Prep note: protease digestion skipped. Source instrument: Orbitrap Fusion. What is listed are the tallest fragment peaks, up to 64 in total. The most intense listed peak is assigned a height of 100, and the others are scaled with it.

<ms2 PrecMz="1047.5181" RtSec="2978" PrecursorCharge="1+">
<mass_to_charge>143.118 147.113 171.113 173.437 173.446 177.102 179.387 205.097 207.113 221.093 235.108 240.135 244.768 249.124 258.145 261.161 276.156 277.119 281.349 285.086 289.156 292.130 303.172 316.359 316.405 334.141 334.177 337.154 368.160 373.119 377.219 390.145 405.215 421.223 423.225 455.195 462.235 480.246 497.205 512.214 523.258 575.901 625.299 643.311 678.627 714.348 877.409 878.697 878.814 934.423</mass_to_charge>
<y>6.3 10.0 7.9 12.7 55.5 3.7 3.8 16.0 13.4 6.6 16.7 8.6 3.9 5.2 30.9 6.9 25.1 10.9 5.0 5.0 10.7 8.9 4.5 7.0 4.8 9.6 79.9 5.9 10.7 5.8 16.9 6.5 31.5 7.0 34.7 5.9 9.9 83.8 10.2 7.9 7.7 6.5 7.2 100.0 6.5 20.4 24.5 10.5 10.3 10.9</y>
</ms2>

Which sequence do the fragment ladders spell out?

A neutral mass of 1046.511 Da follows from the precursor at m/z 1047.5181 with charge 1+.

Beginning at water plus a proton (19.018), read the y ions from the C-terminus:
y1 147.113: +128.095 = K
y2 276.156: +129.043 = E
y3 423.225: +147.069 = F
y4 480.246: +57.021 = G
y5 643.311: +163.065 = Y
y6 714.348: +71.037 = A
y7 877.409: +163.061 = Y
Between the last y ion and the whole peptide (MH+): 170.11 = a gap, perhaps A + V, or G + L/I

b series, N-terminal residue first, counted from a proton (1.007):
b2 171.113: +170.106 = a gap, perhaps A + V, or G + L/I
b3 334.177: +163.064 = Y
b4 405.215: +71.038 = A
b6 625.299: +220.084 = a gap, perhaps G + Y
From the last b ion to the whole peptide (MH+, less water): 404.21 = an unresolved gap

These steps get as far as (170.106 Da)YAYGFEK, leaving the gaps open.

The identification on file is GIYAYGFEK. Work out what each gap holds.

GI accounts for the 170.106 gap (calc. 170.106).
The peptide's calculated mass is 1046.507 Da.

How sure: confident
Identified fragments:
* 143.12 = a2
* 147.11 = y1
* 171.11 = b2
* 177.10 = int. GF-CO
* 205.10 = int. GF
* 207.11 = int. YA-CO
* 221.09 = int. YG
* 235.11 = int. YA
* 249.12 = int. FE-CO
* 258.15 = y2-H2O
* 276.16 = y2
* 277.12 = int. FE
* 292.13 = int. AYG
* 334.14 = int. GFE
* 334.18 = b3
* 368.16 = int. YGF
* 377.22 = a4
* 405.22 = b4
* 423.23 = y3
* 455.20 = int. YAYG
* 462.24 = y4-H2O
* 480.25 = y4
* 497.21 = int. YGFE
* 625.30 = b6
* 643.31 = y5
* 714.35 = y6
* 877.41 = y7